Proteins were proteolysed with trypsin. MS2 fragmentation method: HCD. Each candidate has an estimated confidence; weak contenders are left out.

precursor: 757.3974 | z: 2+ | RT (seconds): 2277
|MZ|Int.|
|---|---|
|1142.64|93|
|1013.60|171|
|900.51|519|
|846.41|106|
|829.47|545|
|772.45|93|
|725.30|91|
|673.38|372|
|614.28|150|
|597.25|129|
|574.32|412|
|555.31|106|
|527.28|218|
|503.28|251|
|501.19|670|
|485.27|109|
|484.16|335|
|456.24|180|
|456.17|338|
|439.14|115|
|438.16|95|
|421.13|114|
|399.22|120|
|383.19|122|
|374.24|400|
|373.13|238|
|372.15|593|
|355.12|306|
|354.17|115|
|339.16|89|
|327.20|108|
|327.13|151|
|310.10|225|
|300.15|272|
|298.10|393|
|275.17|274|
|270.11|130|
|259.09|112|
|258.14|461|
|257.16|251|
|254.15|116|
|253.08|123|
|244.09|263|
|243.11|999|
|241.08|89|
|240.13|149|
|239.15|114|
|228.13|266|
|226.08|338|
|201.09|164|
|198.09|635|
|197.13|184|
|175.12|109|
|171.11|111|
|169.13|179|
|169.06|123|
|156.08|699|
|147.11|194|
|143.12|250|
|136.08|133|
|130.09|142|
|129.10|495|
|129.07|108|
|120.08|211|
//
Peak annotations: 129.07 is b1, 129.10 is y1-H2O, 130.09 is y1-NH3, 143.12 is internal-VA-CO, 147.11 is y1, 171.11 is internal-VA, 201.09 is internal-AE, 226.08 is b2-NH3, 228.13 is internal-VQ, 241.08 is internal-EE-H2O, 243.11 is b2, 244.09 is internal-NE, 257.16 is y2-H2O, 258.14 is y2-NH3, 259.09 is internal-EE, 275.17 is y2, 300.15 is internal-VAE, 327.20 is internal-AGVV, 355.12 is b3-NH3, 372.15 is b3, 373.13 is internal-NEE, 374.24 is y3, 399.22 is internal-VVAE, 484.16 is b4-NH3, 485.27 is y4-H2O, 501.19 is b4, 503.28 is y4, 574.32 is y5, 597.25 is b5-NH3, 614.28 is b5, 673.38 is y6, 725.30 is b7-NH3, 772.45 is y7, 829.47 is y8, 900.51 is y9, 1013.60 is y10, 1142.64 is y11
Sequence: (+57.02)-ANEELAGVVAEVQK (0.75) / something else (0.25)